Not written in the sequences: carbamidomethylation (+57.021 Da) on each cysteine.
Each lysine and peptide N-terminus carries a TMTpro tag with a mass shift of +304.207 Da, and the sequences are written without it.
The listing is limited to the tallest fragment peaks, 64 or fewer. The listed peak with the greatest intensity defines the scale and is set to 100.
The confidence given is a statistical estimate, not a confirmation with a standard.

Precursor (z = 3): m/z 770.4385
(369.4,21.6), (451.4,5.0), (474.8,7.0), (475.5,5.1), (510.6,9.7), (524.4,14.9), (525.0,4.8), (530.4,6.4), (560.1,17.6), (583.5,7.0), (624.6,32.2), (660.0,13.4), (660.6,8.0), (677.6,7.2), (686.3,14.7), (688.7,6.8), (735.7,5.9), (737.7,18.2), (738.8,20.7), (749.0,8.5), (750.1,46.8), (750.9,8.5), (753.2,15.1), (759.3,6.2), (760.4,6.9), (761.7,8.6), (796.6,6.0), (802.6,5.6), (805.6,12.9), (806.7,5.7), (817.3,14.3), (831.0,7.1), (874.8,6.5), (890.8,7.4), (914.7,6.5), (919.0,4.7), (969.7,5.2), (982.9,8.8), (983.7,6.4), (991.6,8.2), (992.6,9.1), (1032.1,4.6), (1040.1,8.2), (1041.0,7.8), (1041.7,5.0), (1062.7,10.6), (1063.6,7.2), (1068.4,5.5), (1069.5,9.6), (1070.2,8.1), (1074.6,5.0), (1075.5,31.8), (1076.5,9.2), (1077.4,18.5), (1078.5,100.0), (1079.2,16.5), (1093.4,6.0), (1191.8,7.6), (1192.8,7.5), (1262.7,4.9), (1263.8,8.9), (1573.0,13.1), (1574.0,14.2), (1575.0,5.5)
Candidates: {"KPNVAEAGEQFGQLGR": "confident"}
Molecular formula: C89[13C]14H167N25[15N]4O30; Error: +6.6 ppm; Bonds covered: 12 of 15; Protein match: 40-kDa huntingtin-associated protein (F8A1, P23610); Residues: 40-55; Observed mass: 2308.294 Da; Residues whose order the peaks leave open: N3-V4, G12-L14
Fragment assignments: 369.4 -> b1^2, 524.4 -> b4^2, 530.4 -> y5, 560.1 -> b5^2, 624.6 -> b6^2, 660.0 -> b7^2, 677.6 -> y6, 688.7 -> b8^2, 737.7 -> b1, 738.8 -> y14^2, 753.2 -> b9^2, 805.6 -> y7, 817.3 -> b10^2, 890.8 -> b11^2, 991.6 -> y9, 1040.1 -> b14^2, 1062.7 -> y10, 1063.6 -> y10 M+1, 1068.4 -> b15^2, 1191.8 -> y11, 1262.7 -> y12, 1573.0 -> y15, 1574.0 -> y15 M+1

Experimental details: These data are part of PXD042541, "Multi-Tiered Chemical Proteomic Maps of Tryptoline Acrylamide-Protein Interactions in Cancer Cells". Organism of origin: Homo sapiens. Conditions of this sample: strain: Ramos; material: cells. The proteins were cleaved with trypsin. Precursors were fragmented using CID. Fragment tolerance: 0.5 m/z.